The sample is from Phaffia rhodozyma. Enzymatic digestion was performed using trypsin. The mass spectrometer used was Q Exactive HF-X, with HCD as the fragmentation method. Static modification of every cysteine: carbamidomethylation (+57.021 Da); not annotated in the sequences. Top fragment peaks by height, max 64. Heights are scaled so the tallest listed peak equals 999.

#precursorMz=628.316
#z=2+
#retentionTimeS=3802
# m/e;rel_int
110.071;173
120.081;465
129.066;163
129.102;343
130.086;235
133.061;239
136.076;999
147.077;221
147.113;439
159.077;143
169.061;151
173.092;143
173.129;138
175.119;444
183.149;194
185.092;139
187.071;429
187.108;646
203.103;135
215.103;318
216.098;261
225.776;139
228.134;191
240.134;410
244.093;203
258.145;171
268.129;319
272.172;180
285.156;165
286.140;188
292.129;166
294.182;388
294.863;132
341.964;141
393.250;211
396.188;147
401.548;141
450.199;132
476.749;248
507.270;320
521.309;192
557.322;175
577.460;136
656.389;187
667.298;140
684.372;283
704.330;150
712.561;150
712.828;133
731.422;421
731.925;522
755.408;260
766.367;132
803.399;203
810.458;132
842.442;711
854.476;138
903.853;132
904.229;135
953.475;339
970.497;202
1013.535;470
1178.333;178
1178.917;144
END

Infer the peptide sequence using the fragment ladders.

The precursor appears at m/z 628.316 with charge 2+; its neutral mass is 1254.617 Da.

With water plus a proton (19.018) as the starting point, the y ladder from the C-terminus reads:
y1 147.113: +128.095 = K
y2 294.182: +147.069 = F
y3 393.250: +99.068 = V
y4 521.309: +128.059 = Q
y5 684.372: +163.063 = Y
y6 755.408: +71.036 = A
y7 842.442: +87.034 = S
y8 970.497: +128.055 = Q
Between the last y ion and the whole peptide (MH+): 285.13 = a gap that fits E + R (order open)

b ions: N-terminus first, starting mass one proton (1.007):
b? 187.071: +186.064 = a gap that fits W, or A + D, or E + G (order open)
b? 286.140: +99.069 = V

What the steps support is (186.064 Da)VQSAYQVFK; they leave the rest open.

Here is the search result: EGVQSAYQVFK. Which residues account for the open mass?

EG accounts for the 186.064 gap (calc. 186.064).
Its calculated mass is 1254.624 Da, and the precursor gives 1254.617.

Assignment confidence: 90%
Explained peaks: 120.081 F immonium, 129.102 y1-H2O, 130.086 y1-NH3, 136.076 Y immonium, 147.113 y1, 159.077 a2, 169.061 b2-H2O, 187.071 b2, 216.098 QS internal, 228.134 VQ internal, 258.145 a3, 268.129 b3-H2O, 285.156 GVQ internal, 286.140 b3, 292.129 YQ internal, 294.182 y2, 393.250 y3, 396.188 b4-H2O, 450.199 QSAY internal, 476.749 y8-H2O++, 521.309 y4, 684.372 y5, 755.408 y6, 842.442 y7, 953.475 y8-NH3, 970.497 y8